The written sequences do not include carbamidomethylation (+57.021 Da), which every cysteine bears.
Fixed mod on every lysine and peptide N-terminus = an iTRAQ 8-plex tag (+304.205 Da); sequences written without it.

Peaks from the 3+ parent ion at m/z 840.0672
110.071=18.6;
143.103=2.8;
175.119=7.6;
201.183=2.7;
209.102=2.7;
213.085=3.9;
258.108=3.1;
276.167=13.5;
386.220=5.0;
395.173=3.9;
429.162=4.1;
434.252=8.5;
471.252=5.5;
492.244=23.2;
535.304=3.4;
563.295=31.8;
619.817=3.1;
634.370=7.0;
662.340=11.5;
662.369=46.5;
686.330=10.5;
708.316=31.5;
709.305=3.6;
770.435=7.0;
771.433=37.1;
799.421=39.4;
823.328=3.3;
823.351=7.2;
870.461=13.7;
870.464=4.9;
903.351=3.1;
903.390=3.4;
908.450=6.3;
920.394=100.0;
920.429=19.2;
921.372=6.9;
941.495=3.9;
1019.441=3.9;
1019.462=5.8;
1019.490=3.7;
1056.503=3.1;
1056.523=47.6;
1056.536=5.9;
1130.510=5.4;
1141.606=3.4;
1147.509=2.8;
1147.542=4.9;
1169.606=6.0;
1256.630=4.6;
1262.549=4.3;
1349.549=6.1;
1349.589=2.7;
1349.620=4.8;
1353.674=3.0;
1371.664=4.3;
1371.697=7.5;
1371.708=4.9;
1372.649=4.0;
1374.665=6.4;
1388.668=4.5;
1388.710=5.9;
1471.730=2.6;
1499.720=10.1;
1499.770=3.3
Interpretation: EEVHAADLSDQVPDTDSETR
Posterior probability: 99%
Modifications: only the fixed ones; Formula: C96[13C]7H164N29[15N]O43; Calculated monoisotopic mass: 2517.1774 Da; Bond coverage: 17 of 19; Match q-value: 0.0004; Source protein: Complement C3 (C3, A0ABI8ASK7); Location: 961-980; Organism: Felis catus; Residues whose order the peaks leave open: T15-D16, S17-E18
What each peak is: y8 = 920.39, b7 = 1056.52, b3 = 662.37, b4 = 799.42, a4 = 771.43, b2 = 563.30, y6 = 708.32, y4 = 492.24, imm(H) = 110.07, b5 = 870.46, y2 = 276.17, b10++ = 686.33, b11 = 1499.72, b1 = 434.25, y1 = 175.12, y7 = 823.35, a3 = 634.37, b8 = 1169.61, y9 = 1019.46, b6++ = 471.25, y10-NH3 = 1130.51, b9 = 1256.63, b10 = 1371.66, y11 = 1262.55, PDTD internal = 429.16, b6 = 941.50, PD internal = 213.09, a8 = 1141.61, a2 = 535.30, AAD internal = 258.11, b9-H2O++ = 619.82, b10-H2O = 1353.67, y10 = 1147.51, y12 = 1349.59, HA internal = 209.10, a11 = 1471.73

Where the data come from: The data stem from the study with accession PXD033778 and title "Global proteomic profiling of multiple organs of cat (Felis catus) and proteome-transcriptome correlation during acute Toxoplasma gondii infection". Sample: Felis catus. Recorded for this sample: time: 7 days post-infection. For digestion, trypsin was used. Mass spectrometer: TripleTOF 5600.